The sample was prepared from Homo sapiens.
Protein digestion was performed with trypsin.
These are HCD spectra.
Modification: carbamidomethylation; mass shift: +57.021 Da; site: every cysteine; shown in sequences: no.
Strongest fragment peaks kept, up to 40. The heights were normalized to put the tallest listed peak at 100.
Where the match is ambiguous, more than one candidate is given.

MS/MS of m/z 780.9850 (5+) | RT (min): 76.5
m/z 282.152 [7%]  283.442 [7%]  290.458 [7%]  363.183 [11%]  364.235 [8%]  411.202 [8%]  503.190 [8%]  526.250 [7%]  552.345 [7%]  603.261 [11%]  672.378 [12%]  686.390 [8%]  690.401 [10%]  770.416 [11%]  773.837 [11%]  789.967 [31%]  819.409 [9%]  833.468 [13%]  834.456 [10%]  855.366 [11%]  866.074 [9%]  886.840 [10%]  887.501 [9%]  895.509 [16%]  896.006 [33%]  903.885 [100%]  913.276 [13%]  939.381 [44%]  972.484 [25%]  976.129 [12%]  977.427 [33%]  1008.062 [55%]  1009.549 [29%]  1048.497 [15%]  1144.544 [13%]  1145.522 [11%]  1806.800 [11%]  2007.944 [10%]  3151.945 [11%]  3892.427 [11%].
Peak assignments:
- 363.183: y3
- 526.250: y4
- 972.484: y8
- 1144.544: y10
- 773.837: y14++
- 855.366: y15++
- 1806.800: y16
- 903.885: y16++
- 977.427: y17++
Plausible peptides:
  AFIQLWAFDAVKGKCVLFPYGGCQGN[+0.9840]GNKFYSEK [low]